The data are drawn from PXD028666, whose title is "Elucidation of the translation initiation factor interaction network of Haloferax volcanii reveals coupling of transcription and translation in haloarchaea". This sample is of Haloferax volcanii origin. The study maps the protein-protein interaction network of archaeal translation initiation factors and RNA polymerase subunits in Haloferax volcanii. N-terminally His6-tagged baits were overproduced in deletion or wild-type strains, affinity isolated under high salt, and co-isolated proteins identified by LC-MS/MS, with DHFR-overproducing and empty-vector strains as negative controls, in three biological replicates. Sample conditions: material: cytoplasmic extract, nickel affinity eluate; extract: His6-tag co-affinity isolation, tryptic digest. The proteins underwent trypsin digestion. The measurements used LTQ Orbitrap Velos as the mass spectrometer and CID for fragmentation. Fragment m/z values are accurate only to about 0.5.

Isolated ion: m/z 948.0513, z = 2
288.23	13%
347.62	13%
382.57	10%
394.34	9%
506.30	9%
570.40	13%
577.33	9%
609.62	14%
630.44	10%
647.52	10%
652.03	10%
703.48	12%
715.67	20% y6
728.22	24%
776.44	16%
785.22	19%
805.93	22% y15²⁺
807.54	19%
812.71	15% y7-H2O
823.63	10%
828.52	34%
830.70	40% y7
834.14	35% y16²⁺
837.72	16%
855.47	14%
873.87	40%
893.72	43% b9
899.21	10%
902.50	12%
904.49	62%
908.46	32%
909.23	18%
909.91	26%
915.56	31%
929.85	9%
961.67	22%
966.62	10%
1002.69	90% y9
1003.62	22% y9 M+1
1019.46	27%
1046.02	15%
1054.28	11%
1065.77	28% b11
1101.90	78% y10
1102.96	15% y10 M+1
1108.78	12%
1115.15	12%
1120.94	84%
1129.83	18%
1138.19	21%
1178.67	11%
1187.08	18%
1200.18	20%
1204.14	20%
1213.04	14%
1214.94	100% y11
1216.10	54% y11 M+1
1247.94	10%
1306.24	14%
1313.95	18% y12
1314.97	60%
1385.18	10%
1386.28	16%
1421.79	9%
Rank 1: LDGPKAVLVGDDVTVLKR - high
PTMs: none; Molecular formula: C84H147N23O26; Precursor mass error: -0.4 ppm; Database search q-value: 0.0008; Source protein: Cobalt-precorrin 5A hydrolase (cbiG, A0A8T5CAB2); Precursor neutral mass: 1894.088 Da